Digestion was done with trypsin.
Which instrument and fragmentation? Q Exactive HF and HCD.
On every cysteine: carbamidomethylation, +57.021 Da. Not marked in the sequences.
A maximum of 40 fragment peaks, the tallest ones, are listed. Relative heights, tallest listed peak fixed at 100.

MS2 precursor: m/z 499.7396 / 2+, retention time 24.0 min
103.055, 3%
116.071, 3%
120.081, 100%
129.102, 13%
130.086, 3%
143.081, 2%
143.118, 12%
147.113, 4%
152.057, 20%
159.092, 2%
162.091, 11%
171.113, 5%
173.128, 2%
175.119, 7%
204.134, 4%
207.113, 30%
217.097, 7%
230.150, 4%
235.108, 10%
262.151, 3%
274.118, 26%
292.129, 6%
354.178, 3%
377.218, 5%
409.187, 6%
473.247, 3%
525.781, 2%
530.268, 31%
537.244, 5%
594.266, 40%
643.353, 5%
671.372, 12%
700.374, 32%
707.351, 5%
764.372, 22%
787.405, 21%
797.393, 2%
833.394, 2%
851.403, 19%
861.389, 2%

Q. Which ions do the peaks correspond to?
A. 175.119: y1 +R, 262.151: y2 +S, 409.187: y3 +M[Oxidation], 537.244: y4 +Q, 594.266: y5 +G, 707.351: y6 +L, 354.178: y6^2+, 764.372: y7 +G, 851.403: y8 +S, 235.108: b2 +FS, 292.129: b3 +G, 473.247: y4-64, 530.268: y5-64, 643.353: y6-64, 700.374: y7-64, 787.405: y8-64, 833.394: y8-18, 217.097: b2-18, 274.118: b3-18, 207.113: a2, 143.118: internal GL-28, 171.113: internal GL, 120.081: immonium F

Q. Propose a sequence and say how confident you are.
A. FSGLGQM[Oxidation]SR
Certainty: 0.99

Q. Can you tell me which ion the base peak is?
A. m/z 120.081 is labelled immonium F, which refers to the immonium ion of phenylalanine.